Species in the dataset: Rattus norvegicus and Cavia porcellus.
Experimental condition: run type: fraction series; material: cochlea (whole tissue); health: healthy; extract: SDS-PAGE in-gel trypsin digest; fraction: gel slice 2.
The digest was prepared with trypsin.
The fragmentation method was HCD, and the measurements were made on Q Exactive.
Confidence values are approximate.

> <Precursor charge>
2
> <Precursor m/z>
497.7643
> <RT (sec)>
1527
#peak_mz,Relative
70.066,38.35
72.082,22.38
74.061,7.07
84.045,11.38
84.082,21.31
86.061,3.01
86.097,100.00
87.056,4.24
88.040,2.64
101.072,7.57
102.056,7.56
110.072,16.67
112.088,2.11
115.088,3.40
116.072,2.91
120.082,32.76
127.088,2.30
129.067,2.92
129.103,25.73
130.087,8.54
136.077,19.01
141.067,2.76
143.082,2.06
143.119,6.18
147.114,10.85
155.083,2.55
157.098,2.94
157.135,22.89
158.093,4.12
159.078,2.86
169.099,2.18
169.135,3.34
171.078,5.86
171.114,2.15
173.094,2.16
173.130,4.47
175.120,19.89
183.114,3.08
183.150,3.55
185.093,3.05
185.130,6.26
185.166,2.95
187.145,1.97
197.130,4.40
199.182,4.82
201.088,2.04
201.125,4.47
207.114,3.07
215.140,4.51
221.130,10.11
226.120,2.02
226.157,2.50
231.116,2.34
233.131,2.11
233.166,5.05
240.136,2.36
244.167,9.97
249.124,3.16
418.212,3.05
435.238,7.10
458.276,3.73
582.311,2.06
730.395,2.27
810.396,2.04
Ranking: {"AINNFPYR": "95%"}
Mods: none
Chemical formula: C46H67N13O12
Theoretical neutral mass: 993.5032 Da
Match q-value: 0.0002
Measured neutral mass: 993.514 Da
Order taken from the database: A1-I2, P6-Y7
Fragment annotation: 70.066 imm(P); 86.097 imm(L/I); 87.056 imm(N); 112.088 imm(R-NH3); 120.082 imm(F); 136.077 imm(Y); 157.135 a2; 158.093 y1-NH3; 175.120 y1; 185.130 b2; 418.212 y3-NH3; 435.238 y3; 582.311 y4; 810.396 y6